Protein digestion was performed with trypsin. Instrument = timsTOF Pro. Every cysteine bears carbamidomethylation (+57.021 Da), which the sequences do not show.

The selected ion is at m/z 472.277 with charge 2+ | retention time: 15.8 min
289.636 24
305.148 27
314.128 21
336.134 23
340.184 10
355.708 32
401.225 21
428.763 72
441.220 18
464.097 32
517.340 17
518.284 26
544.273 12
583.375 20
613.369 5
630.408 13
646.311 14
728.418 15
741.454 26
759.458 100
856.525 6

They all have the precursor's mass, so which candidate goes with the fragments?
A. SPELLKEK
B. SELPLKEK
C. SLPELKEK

A (SPELLKEK).

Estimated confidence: very strong
Peak annotations:
428.76  y7^2
517.34  y4
630.41  y5
741.45  y6-18
759.46  y6
856.53  y7